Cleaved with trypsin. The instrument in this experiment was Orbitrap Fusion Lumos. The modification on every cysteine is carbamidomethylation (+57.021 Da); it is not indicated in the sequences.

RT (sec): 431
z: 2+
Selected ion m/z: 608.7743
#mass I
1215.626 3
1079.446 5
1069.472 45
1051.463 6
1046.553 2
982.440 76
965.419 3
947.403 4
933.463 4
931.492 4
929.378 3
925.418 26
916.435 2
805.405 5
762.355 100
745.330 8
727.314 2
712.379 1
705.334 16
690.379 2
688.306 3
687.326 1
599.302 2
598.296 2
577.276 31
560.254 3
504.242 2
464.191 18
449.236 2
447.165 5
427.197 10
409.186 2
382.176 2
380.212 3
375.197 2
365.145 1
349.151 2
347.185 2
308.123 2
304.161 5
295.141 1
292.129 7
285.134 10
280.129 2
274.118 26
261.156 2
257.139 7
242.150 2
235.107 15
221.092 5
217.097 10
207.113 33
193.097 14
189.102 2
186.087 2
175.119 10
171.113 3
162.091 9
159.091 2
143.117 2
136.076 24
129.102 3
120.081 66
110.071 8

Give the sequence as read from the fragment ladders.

From precursor m/z 608.7743 and charge 2+, the neutral mass comes to 1215.534 Da.

y series | from C-terminus | start H2O + H+ (19.018):
y1 175.119: +156.101 = R
y2 304.161: +129.042 = E
y3 464.191: +160.030 = C(+57.02)
y4 577.276: +113.085 = L/I
y5 705.334: +128.058 = Q
y6 762.355: +57.021 = G
y7 925.418: +163.063 = Y
y8 982.440: +57.022 = G
y9 1069.472: +87.032 = S
Remaining mass between the last y ion and MH+: 147.07 = F

b ions in order from the N-terminus, measured from a proton (1.007):
b2 235.107: +234.100 = possibly A + Y, or F + S, or H + P
b3 292.129: +57.022 = G

The peptide in the match is FSGYGQLCER, at 1215.534 Da by calculation. The steps do not tell L from I, so the letters chosen there are not shown by the ladders.

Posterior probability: 0.99
Peaks accounted for:
* 175.119 = y1
* 304.161 = y2
* 464.191 = y3
* 577.276 = y4
* 705.334 = y5
* 762.355 = y6
* 925.418 = y7
* 982.440 = y8
* 1069.472 = y9
* 235.107 = b2
* 292.129 = b3
* 447.165 = y3-NH3
* 560.254 = y4-NH3
* 687.326 = y5-H2O
* 688.306 = y5-NH3
* 745.330 = y6-NH3
* 965.419 = y8-NH3
* 1051.463 = y9-H2O
* 217.097 = b2-H2O
* 274.118 = b3-H2O
* 207.113 = a2
* 186.087 = int. GQ
* 193.097 = int. GY-CO
* 221.092 = int. GY
* 242.150 = int. QL
* 308.123 = int. SGY
* 349.151 = int. YGQ
* 365.145 = int. SGYG
* 120.081 = immonium F
* 136.076 = immonium Y